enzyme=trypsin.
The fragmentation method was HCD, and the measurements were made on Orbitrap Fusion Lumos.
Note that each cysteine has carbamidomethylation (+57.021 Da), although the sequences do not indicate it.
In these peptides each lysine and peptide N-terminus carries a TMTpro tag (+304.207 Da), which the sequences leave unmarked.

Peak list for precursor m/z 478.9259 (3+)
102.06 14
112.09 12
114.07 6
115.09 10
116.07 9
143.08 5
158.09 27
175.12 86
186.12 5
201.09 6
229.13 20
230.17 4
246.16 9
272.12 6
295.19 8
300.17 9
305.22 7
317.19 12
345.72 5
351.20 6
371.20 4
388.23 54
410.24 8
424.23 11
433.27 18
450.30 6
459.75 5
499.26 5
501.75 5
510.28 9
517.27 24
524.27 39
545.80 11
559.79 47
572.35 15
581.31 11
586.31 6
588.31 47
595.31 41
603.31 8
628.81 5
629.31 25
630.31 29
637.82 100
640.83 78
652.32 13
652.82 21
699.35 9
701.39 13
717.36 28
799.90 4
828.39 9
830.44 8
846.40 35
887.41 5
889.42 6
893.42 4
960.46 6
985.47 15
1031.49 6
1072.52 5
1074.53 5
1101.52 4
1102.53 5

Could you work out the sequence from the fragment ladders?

Precursor neutral mass is 1433.756 Da (m/z 478.9259, charge state 3+).

Beginning at water plus a proton (19.018), read the y ions from the C-terminus:
y1 175.12: +156.10 = R
y2 246.16: +71.04 = A
y3 317.19: +71.03 = A
y4 388.23: +71.04 = A
y5 517.27: +129.04 = E
y6 588.31: +71.04 = A
y7 717.36: +129.05 = E
y8 846.40: +129.04 = E
Last y ion to MH+: 588.36 = a gap that may be Q + R, after taking off the terminal +304.21 (this step gives no order)

Together the steps give {588.36}EEAEAAAR, with each open stretch written as its mass.

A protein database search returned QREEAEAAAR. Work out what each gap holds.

588.36 = (tmtpro)-QR (calculated 588.367)
Total: 1433.755 Da calculated, 1433.756 Da from the precursor.

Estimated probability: 0.99
Peak annotations: immonium E at 102.06, immonium R-NH3 at 112.09, int. AA-CO at 115.09, int. AA at 143.08, y(1)-NH3+ at 158.09, y(1)+ at 175.12, int. EA at 201.09, y(2)-NH3+ at 229.13, y(2)+ at 246.16, int. AEA at 272.12, b(2)++ at 295.19, y(3)-NH3+ at 300.17, whole tag at 305.22, y(3)+ at 317.19, b(3)-NH3++ at 351.20, y(4)-NH3+ at 371.20, y(4)+ at 388.23, b(4)++ at 424.23, b(1)+ at 433.27, b(5)++ at 459.75, y(5)-H2O+ at 499.26, y(9)++ at 501.75, y(5)+ at 517.27, b(6)++ at 524.27, b(7)++ at 559.79, b(2)-NH3+ at 572.35, b(8)-H2O++ at 586.31, y(6)+ at 588.31, b(8)++ at 595.31, y(7)-H2O+ at 699.35, b(3)-NH3+ at 701.39, y(7)+ at 717.36, y(8)-H2O+ at 828.39, b(4)-NH3+ at 830.44, y(8)+ at 846.40, y(9)-NH3+ at 985.47